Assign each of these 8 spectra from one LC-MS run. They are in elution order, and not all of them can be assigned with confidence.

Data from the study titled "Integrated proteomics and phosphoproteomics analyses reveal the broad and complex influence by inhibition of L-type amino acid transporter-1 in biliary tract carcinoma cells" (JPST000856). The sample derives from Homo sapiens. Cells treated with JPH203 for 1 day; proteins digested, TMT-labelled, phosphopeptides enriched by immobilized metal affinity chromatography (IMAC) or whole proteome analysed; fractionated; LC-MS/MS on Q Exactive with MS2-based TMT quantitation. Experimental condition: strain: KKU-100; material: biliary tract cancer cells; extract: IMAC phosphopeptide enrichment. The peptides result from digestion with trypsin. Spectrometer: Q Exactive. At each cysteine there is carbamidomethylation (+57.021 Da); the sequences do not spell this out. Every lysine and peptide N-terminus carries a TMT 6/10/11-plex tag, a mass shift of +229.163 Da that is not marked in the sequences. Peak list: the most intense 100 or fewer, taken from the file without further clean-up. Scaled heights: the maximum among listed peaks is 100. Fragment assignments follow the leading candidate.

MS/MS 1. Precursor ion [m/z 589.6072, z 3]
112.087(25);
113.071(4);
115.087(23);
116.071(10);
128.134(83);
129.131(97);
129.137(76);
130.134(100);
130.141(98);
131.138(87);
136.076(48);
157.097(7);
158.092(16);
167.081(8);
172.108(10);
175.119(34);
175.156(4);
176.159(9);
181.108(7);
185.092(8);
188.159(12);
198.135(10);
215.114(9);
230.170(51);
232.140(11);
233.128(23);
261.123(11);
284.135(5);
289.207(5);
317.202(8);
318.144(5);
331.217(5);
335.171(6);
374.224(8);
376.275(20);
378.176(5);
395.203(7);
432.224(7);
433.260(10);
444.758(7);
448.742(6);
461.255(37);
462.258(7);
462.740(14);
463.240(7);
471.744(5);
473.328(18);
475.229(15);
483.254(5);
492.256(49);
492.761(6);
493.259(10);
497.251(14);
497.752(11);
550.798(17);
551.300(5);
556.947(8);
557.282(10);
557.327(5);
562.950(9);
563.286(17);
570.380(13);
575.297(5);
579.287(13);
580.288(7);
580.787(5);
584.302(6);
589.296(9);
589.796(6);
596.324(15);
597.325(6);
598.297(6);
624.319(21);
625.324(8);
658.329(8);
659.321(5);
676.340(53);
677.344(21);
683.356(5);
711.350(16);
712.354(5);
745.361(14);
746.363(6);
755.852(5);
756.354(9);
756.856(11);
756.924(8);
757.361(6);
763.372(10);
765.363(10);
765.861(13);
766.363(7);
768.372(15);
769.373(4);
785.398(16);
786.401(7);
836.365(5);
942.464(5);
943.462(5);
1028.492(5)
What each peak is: 175.12 is y1, 232.14 is y2, 395.20 is y3, 492.26 is y4, 579.29 is y5, 676.34 is y6, 317.20 is b1, 374.22 is b2, 461.26 is b3, 624.32 is b4, 711.35 is b5, 768.37 is b6, 462.74 is b7 2+, 158.09 is y1-NH3, 215.11 is y2-NH3, 378.18 is y3-NH3, 475.23 is y4-NH3, 658.33 is y6-H2O, 745.36 is y7-H3PO4, 497.25 is b8-H3PO4 2+, 289.21 is a1, 433.26 is a3, 596.32 is a4, 683.36 is a5, 556.95 is p-H3PO4 3+, 157.10 is PS-CO internal, 167.08 is PS-H2O internal, 185.09 is PS internal, 233.13 is PY-CO internal, 261.12 is PY internal, 318.14 is PYG internal, 112.09 is imm(R-NH3), 136.08 is imm(Y), 230.17 is tag ion, 128.13 is reporter ion, 129.13 is reporter ion, 129.14 is reporter ion, 130.13 is reporter ion, 130.14 is reporter ion, 131.14 is reporter ion, 462.26 is b3 13C, 463.24 is b7 2+ 13C, 493.26 is y4 13C, 497.75 is b8-H3PO4 2+ 13C, 557.28 is p-H3PO4 3+ 13C, 580.29 is y5 13C, 597.33 is a4 13C, 625.32 is b4 13C, 677.34 is y6 13C, 712.35 is b5 13C, 746.36 is y7-H3PO4 13C, 769.37 is b6 13C
Top hit: SGSYSGRS(ph)PSPYGR (prob. 98%)

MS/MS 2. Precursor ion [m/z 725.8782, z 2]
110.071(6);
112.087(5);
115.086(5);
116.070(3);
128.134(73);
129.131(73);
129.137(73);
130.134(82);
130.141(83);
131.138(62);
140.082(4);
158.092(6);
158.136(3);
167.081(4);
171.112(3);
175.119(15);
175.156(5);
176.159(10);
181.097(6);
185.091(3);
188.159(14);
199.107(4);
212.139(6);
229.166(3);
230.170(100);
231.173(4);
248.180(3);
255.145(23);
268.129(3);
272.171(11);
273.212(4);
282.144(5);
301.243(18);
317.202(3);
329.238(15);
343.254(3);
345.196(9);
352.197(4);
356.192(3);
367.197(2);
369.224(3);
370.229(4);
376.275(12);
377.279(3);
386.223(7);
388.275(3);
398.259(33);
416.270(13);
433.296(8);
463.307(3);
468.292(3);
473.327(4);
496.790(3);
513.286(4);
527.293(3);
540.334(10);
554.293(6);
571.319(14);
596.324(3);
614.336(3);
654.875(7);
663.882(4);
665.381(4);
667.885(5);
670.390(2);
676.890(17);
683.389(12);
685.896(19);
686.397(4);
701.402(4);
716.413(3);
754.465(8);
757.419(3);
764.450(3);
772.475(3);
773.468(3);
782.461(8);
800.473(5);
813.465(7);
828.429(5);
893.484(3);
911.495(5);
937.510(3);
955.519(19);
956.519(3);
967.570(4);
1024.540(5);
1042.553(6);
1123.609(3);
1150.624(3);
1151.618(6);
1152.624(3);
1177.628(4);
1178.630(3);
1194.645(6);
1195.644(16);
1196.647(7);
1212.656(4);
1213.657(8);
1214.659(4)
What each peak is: 175.12 is y1, 272.17 is y2, 571.32 is y5, 670.39 is y6, 757.42 is y7, 955.52 is y9, 329.24 is b1, 158.09 is y1-NH3, 255.15 is y2-NH3, 356.19 is y3-NH3, 554.29 is y5-NH3, 937.51 is y9-H2O, 1024.54 is y10-H3PO4, 398.26 is b2-H3PO4, 683.39 is b5-H3PO4, 782.46 is b6-H3PO4, 301.24 is a1, 676.89 is p-H3PO4 2+, 112.09 is imm(R-NH3), 230.17 is tag ion, 128.13 is reporter ion, 129.13 is reporter ion, 129.14 is reporter ion, 130.13 is reporter ion, 130.14 is reporter ion, 131.14 is reporter ion, 231.17 is tag ion 13C, 956.52 is y9 13C
Top hit: VS(ph)PTSVPTTPR (prob. 95%)

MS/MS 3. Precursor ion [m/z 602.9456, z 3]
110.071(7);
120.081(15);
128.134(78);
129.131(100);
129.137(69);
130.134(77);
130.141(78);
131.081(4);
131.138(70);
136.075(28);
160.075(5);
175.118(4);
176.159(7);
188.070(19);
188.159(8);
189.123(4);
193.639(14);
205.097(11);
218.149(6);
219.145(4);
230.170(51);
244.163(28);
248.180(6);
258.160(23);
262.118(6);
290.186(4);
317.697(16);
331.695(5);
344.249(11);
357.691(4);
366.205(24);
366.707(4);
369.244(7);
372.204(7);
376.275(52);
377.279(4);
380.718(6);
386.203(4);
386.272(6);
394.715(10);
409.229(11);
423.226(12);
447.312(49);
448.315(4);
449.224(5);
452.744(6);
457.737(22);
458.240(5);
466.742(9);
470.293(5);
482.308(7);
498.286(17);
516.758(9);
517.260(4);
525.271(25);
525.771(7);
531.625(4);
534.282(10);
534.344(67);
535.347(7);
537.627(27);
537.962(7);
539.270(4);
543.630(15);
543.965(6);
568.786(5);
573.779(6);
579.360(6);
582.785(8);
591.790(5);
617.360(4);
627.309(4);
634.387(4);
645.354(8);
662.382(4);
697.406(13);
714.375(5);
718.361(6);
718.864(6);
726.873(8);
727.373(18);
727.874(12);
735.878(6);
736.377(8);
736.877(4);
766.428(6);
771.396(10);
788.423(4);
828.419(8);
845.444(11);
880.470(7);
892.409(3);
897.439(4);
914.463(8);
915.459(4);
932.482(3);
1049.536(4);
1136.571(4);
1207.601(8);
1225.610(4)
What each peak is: 376.28 is y1, 447.31 is y2, 534.34 is y3, 697.41 is y4, 386.27 is b1, 193.64 is b1 2+, 258.16 is b2 2+, 662.38 is b3, 331.70 is b3 2+, 766.43 is y5-H3PO4, 880.47 is y7-H3PO4, 498.29 is b2-NH3, 645.35 is b3-NH3, 366.21 is b4-H3PO4 2+, 788.42 is b5-H3PO4, 394.72 is b5-H3PO4 2+, 845.44 is b6-H3PO4, 423.23 is b6-H3PO4 2+, 634.39 is a3, 120.08 is imm(F), 136.08 is imm(Y), 230.17 is tag ion, 128.13 is reporter ion, 129.13 is reporter ion, 129.14 is reporter ion, 130.13 is reporter ion, 130.14 is reporter ion, 131.14 is reporter ion, 366.71 is b4-H3PO4 2+ 13C, 377.28 is y1 13C, 448.32 is y2 13C, 535.35 is y3 13C
Top hit: REFS(ph)GGS(ph)YSAK (prob. 65%); alternatively REFS(ph)GGSYS(ph)AK (prob. 35%)
These differ only in where the modification sits.

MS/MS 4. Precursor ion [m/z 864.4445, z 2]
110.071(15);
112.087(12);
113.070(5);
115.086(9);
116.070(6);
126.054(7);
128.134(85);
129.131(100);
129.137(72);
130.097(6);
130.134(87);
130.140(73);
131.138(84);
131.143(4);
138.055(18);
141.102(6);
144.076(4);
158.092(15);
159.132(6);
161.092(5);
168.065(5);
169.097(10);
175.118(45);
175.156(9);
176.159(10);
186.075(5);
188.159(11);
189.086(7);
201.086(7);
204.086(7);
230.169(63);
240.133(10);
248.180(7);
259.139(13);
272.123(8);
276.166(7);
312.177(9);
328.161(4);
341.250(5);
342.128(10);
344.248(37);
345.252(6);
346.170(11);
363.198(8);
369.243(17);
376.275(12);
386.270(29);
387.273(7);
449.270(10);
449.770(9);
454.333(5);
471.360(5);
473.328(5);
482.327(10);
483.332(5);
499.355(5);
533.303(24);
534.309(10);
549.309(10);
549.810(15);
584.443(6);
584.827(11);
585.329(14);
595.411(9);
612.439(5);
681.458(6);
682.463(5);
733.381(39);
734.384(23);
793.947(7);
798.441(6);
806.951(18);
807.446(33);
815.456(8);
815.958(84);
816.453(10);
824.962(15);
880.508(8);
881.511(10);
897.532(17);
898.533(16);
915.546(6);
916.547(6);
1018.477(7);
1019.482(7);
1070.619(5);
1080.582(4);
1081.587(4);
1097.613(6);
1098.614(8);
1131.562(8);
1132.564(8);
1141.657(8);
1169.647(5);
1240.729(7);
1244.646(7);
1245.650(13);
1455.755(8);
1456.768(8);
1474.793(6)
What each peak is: 175.12 is y1, 276.17 is y2, 363.20 is y3, 533.30 is y5, 733.38 is y7, 386.27 is b1, 499.36 is b2, 612.44 is b3, 158.09 is y1-NH3, 259.14 is y2-NH3, 346.17 is y3-NH3, 1018.48 is y10-H3PO4, 1131.56 is y11-H3PO4, 1244.65 is y12-H3PO4, 482.33 is b2-NH3, 595.41 is b3-NH3, 681.46 is b4-H3PO4, 897.53 is b6-H3PO4, 449.27 is b6-H3PO4 2+, 1097.61 is b8-H3PO4, 549.31 is b8-H3PO4 2+, 584.83 is b9-H3PO4 2+, 471.36 is a2, 584.44 is a3, 815.46 is p-H3PO4 2+, 272.12 is AEA internal, 112.09 is imm(R-NH3), 230.17 is tag ion, 128.13 is reporter ion, 129.13 is reporter ion, 129.14 is reporter ion, 130.13 is reporter ion, 130.14 is reporter ion, 131.14 is reporter ion, 131.14 is reporter ion, 387.27 is b1 13C, 449.77 is b6-H3PO4 2+ 13C, 483.33 is b2-NH3 13C, 534.31 is y5 13C, 585.33 is b9-H3PO4 2+ 13C, 682.46 is b4-H3PO4 13C, 734.38 is y7 13C, 898.53 is b6-H3PO4 13C, 1019.48 is y10-H3PO4 13C, 1098.61 is b8-H3PO4 13C, 1132.56 is y11-H3PO4 13C
Top hit: RLLS(ph)TDAEAVSTR (prob. 65%); alternatively RLLST(ph)DAEAVSTR (prob. 35%)
These differ only in where the modification sits.

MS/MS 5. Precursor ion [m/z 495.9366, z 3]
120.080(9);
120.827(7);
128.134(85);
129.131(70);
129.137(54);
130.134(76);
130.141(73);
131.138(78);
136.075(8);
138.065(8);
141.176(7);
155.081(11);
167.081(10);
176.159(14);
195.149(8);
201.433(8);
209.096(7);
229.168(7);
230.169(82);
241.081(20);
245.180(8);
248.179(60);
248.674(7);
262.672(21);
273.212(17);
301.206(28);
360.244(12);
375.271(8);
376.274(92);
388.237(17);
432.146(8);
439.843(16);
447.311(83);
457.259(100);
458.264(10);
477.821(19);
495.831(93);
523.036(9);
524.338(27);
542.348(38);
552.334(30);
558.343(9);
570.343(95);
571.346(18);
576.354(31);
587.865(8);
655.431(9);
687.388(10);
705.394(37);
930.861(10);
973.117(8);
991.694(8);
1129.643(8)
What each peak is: 376.27 is y1, 447.31 is y2, 576.35 is y3, 705.39 is y4, 301.21 is b1, 388.24 is b2, 558.34 is y3-H2O, 687.39 is y4-H2O, 457.26 is b3-H3PO4, 570.34 is b4-H3PO4, 273.21 is a1, 360.24 is a2, 230.17 is tag ion, 128.13 is reporter ion, 129.13 is reporter ion, 129.14 is reporter ion, 130.13 is reporter ion, 130.14 is reporter ion, 131.14 is reporter ion, 458.26 is b3-H3PO4 13C, 571.35 is b4-H3PO4 13C
Top hit: ASS(ph)LIEEAK (prob. 99%)

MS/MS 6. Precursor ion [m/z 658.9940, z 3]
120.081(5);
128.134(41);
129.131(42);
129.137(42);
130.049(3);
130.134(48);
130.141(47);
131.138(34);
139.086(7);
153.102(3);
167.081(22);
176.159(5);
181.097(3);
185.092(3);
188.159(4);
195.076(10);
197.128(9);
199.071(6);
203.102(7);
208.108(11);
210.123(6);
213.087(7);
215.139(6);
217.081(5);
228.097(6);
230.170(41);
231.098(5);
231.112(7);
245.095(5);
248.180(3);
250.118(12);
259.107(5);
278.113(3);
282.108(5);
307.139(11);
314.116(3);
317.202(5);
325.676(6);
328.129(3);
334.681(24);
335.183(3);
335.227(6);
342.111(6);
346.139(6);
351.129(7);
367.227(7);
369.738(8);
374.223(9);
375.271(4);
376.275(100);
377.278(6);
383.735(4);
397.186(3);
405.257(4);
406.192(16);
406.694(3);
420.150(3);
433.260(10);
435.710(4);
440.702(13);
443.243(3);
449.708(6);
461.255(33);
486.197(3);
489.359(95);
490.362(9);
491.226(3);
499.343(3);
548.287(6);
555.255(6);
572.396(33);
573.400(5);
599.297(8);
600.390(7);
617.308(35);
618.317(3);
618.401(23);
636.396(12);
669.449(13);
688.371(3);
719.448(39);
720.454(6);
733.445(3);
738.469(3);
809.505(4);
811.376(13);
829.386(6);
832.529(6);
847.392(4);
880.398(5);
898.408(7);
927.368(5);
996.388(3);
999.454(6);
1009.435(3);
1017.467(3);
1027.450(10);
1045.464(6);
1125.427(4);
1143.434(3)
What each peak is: 376.28 is y1, 489.36 is y2, 618.40 is y3, 719.45 is y4, 832.53 is y5, 317.20 is b1, 374.22 is b2, 461.26 is b3, 548.29 is b4, 927.37 is b7, 1143.43 is b9, 600.39 is y3-H2O, 443.24 is b3-H2O, 617.31 is b5-H3PO4, 829.39 is b7-H3PO4, 996.39 is b8-H2O, 1045.46 is b9-H3PO4, 1125.43 is b9-H2O, 433.26 is a3, 185.09 is PD-CO internal, 197.13 is IT-H2O internal, 199.07 is SE-H2O internal, 203.10 is TE-CO internal, 213.09 is PD internal, 215.14 is IT internal, 217.08 is SE internal, 231.10 is TE internal, 230.17 is tag ion, 128.13 is reporter ion, 129.13 is reporter ion, 129.14 is reporter ion, 130.13 is reporter ion, 130.14 is reporter ion, 131.14 is reporter ion, 377.28 is y1 13C, 490.36 is y2 13C, 720.45 is y4 13C
Top hit: SGSSS(ph)PDSEITELK (prob. 95%)

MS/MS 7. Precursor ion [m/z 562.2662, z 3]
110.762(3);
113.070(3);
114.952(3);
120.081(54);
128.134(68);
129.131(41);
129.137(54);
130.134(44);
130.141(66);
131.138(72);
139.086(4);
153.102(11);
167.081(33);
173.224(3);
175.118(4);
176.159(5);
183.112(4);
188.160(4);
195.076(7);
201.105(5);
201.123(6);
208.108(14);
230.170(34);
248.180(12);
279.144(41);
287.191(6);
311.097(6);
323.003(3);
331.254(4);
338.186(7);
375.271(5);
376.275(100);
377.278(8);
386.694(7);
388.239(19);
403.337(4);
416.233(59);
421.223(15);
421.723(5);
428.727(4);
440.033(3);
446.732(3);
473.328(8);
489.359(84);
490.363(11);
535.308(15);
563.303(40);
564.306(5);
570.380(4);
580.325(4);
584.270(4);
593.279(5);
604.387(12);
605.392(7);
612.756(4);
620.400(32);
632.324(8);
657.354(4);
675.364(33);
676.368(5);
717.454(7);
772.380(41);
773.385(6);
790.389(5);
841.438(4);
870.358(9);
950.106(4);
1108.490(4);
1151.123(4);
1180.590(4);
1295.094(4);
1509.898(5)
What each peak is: 376.28 is y1, 489.36 is y2, 620.40 is y3, 717.45 is y4, 287.19 is b1, 416.23 is b2, 632.32 is b4-H3PO4, 870.36 is b6-H3PO4, 388.24 is a2, 535.31 is a3, 120.08 is imm(F), 230.17 is tag ion, 128.13 is reporter ion, 129.13 is reporter ion, 129.14 is reporter ion, 130.13 is reporter ion, 130.14 is reporter ion, 131.14 is reporter ion, 377.28 is y1 13C, 490.36 is y2 13C
Top hit: GEFS(ph)AS(ph)PMLK (prob. 99%)

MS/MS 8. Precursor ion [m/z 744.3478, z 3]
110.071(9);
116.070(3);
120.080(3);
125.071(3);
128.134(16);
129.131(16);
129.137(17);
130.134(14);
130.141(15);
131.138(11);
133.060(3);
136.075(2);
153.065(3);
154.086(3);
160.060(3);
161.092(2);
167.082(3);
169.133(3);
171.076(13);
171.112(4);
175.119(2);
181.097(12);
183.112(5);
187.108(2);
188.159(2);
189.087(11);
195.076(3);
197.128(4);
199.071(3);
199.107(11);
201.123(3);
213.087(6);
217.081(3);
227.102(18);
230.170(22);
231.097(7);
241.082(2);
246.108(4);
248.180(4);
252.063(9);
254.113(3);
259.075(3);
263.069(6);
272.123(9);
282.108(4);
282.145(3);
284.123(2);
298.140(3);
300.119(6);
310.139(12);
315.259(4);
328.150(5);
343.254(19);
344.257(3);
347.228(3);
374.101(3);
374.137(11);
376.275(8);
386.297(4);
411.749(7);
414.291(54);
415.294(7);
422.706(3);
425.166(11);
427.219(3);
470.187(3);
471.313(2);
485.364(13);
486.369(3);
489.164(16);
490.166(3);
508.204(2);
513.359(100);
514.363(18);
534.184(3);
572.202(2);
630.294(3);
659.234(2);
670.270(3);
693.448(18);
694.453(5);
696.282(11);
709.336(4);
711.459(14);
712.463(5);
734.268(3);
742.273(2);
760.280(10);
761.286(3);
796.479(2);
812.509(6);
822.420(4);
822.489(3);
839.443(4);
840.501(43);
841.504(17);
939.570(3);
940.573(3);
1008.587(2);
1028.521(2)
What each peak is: 343.25 is b1, 414.29 is b2, 513.36 is b3, 711.46 is b5, 840.50 is b6, 939.57 is b7, 189.09 is y2-H3PO4, 693.45 is b5-H2O, 822.49 is b6-H2O, 1008.59 is b8-H2O, 315.26 is a1, 386.30 is a2, 485.36 is a3, 812.51 is a6, 169.13 is VP-CO internal, 171.11 is AV internal, 181.10 is PT-H2O internal, 187.11 is VS internal, 197.13 is VP internal, 199.07 is DT-H2O internal, 199.11 is PT internal, 213.09 is TE-H2O internal, 217.08 is DT internal, 227.10 is PE internal, 231.10 is TE internal, 263.07 is M(ox)D internal, 310.14 is PTE-H2O internal, 328.15 is PTE internal, 374.14 is PEM(ox) internal, 427.22 is VPTE internal, 489.16 is PEM(ox)D internal, 230.17 is tag ion, 128.13 is reporter ion, 129.13 is reporter ion, 129.14 is reporter ion, 130.13 is reporter ion, 130.14 is reporter ion, 131.14 is reporter ion, 344.26 is b1 13C, 415.29 is b2 13C, 486.37 is a3 13C, 490.17 is PEM(ox)D internal 13C, 514.36 is b3 13C, 694.45 is b5-H2O 13C, 712.46 is b5 13C, 841.50 is b6 13C, 940.57 is b7 13C
Top hit: LAVPTEVSTEVPEM(ox)DTS(ph)T (prob. 35%); alternatively LAVPTEVSTEVPEM(ox)DT(ph)ST (prob. 30%); alternatively LAVPTEVS(ph)TEVPEM(ox)DTST (prob. 20%); alternatively LAVPTEVST(ph)EVPEM(ox)DTST (prob. 10%)
These differ only in where the modification sits.